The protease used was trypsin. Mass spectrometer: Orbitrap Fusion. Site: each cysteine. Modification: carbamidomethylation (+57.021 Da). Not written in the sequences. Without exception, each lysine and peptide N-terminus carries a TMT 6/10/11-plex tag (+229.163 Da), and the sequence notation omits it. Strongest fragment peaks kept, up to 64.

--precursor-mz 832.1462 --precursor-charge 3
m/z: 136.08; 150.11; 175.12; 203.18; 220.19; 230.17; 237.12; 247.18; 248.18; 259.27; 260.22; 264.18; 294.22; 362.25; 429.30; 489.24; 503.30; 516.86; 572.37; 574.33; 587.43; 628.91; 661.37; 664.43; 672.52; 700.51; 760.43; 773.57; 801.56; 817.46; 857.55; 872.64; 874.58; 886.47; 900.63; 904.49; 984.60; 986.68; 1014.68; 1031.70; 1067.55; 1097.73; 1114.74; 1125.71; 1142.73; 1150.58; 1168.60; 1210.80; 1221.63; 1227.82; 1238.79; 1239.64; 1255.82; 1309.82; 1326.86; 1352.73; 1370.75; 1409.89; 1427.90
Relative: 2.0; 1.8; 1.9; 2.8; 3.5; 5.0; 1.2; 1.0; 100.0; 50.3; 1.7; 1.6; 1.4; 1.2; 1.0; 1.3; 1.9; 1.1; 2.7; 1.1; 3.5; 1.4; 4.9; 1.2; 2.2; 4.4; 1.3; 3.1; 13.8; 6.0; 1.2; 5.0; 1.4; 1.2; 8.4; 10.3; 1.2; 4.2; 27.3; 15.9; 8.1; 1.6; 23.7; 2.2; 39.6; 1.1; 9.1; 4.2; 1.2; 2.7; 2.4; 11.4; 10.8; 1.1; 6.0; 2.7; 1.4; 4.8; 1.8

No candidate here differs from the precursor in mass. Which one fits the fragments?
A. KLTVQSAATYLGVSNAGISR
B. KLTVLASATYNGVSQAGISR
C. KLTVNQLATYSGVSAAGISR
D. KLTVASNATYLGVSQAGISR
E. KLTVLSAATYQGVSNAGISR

Choice C, KLTVNQLATYSGVSAAGISR. Matched b and y fragment ions: 7 for A, 8 for B, 21 for C, 8 for D and 7 for E.

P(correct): 0.90
Peaks accounted for: 136.08 Imm-Y, 175.12 y(1), 230.17 intact tag, 294.22 b(1)++, 503.30 y(5), 574.33 y(6), 587.43 b(1), 661.37 y(7), 672.52 a(2), 700.51 b(2), 760.43 y(8), 773.57 a(3), 801.56 b(3), 817.46 y(9), 872.64 a(4), 886.47 y(10)-H2O, 900.63 b(4), 904.49 y(10), 986.68 a(5), 1014.68 b(5), 1067.55 y(11), 1114.74 a(6), 1125.71 b(6)-NH3, 1142.73 b(6), 1150.58 y(12)-H2O, 1168.60 y(12), 1221.63 y(13)-H2O, 1227.82 a(7), 1238.79 b(7)-NH3, 1239.64 y(13), 1255.82 b(7), 1309.82 b(8)-NH3, 1326.86 b(8), 1352.73 y(14), 1409.89 b(9)-H2O, 1427.90 b(9)